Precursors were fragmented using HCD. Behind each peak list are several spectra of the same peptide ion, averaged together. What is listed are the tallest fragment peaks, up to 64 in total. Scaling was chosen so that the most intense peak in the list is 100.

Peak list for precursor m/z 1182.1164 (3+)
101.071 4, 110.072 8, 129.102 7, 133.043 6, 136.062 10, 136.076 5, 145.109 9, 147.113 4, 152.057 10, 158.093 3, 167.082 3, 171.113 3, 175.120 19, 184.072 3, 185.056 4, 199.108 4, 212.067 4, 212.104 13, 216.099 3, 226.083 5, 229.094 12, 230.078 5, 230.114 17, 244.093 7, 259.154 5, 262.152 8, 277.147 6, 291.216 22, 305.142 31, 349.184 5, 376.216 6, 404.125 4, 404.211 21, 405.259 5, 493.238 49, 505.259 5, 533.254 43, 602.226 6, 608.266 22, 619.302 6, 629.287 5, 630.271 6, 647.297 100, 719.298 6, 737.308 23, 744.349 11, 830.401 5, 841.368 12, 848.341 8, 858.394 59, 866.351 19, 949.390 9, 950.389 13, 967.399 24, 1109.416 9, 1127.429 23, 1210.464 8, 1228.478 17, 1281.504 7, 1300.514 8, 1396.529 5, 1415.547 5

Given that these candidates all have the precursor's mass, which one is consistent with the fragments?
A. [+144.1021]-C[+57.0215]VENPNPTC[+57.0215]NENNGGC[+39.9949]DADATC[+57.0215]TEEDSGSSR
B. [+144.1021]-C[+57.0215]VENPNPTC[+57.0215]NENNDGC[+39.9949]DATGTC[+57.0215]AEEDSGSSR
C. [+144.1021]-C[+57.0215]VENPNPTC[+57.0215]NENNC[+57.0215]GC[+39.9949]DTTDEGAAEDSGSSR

A: [+144.1021]-C[+57.0215]VENPNPTC[+57.0215]NENNGGC[+39.9949]DADATC[+57.0215]TEEDSGSSR. The b and y ions that match come to 16 for A, 13 for B and 13 for C.

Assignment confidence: 0.99
Peaks accounted for:
647.297,b4
858.394,b6
493.238,y5
533.254,b3
305.142,b1
967.399,y9
1127.429,y10
737.308,y7
608.266,y6
404.211,b2
175.120,y1
866.351,y8
1228.478,y11
212.104,int NP
841.368,b6-NH3
229.094,int NN
744.349,b5
949.390,y9-H2O
145.109,intact tag
1109.416,y10-H2O
1210.464,y11-H2O
262.152,y2
848.341,y8-H2O
244.093,int EN
1281.504,y12-H2O
619.302,a4
630.271,b4-NH3
277.147,a1
719.298,y7-H2O
376.216,a2
602.226,int PTC[+57.0215]NE
133.043,C(cam) immonium
505.259,a3
830.401,a6
629.287,b4-H2O
349.184,y3
1396.529,y13-H2O
226.083,int EN-H2O
199.108,int PT
404.125,int C[+57.0215]NE
216.099,int EN-CO
171.113,int PT-CO
158.093,y1-NH3